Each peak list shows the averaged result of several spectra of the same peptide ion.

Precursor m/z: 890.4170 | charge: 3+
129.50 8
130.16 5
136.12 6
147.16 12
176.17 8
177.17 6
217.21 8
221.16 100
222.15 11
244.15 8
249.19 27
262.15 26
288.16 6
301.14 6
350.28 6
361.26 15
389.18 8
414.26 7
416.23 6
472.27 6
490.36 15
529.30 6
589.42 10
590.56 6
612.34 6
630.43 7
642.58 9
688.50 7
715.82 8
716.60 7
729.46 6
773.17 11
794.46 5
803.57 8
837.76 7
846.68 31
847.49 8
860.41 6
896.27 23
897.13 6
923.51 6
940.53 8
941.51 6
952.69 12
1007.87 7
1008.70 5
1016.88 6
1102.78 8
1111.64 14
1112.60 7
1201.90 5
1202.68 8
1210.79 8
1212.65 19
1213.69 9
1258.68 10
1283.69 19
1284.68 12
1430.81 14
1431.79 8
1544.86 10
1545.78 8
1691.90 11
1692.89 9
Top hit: TFTDGDQLVFN[Deamidated]FATGNHDVVEVDK, 0.95
Mods: deamidation on N11
Intensity explained: 62%
Order taken from the database: T1-F2, D4-L8, F10-N11, G15-N16
Annotation:
129.50 8 unknown
130.16 5 y1-NH3+
136.12 6 unknown
147.16 12 y1+
176.17 8 unknown
177.17 6 unknown
217.21 8 unknown
221.16 100 a2+
222.15 11 unknown
244.15 8 y2-H2O+
249.19 27 b2+
262.15 26 y2+
288.16 6 unknown
301.14 6 unknown
350.28 6 b3+
361.26 15 y3+
389.18 8 unknown
414.26 7 unknown
416.23 6 unknown
472.27 6 y4-H2O+
490.36 15 y4+
529.30 6 unknown
589.42 10 y5+
590.56 6 unknown
612.34 6 unknown
630.43 7 unknown
642.58 9 y12++
688.50 7 y6+
715.82 8 y13++
716.60 7 unknown
729.46 6 b13++
773.17 11 unknown
794.46 5 unknown
803.57 8 y7+
837.76 7 unknown
846.68 31 y15++
847.49 8 unknown
860.41 6 b8-H2O+
896.27 23 y16++
897.13 6 unknown
923.51 6 y8-NH3+
940.53 8 y8+
941.51 6 y8+ isotope
952.69 12 unknown
1007.87 7 unknown
1008.70 5 unknown
1016.88 6 unknown
1102.78 8 unknown
1111.64 14 y10+
1112.60 7 y10+ isotope
1201.90 5 unknown
1202.68 8 unknown
1210.79 8 unknown
1212.65 19 y11+
1213.69 9 y11+ isotope
1258.68 10 unknown
1283.69 19 y12+
1284.68 12 unknown
1430.81 14 y13+
1431.79 8 y13+ isotope
1544.86 10 unknown
1545.78 8 unknown
1691.90 11 unknown
1692.89 9 unknown

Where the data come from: The biological source of the sample is Zea mays. Fragmentation type: HCD. The fragment scans are low resolution (about ±0.5 m/z).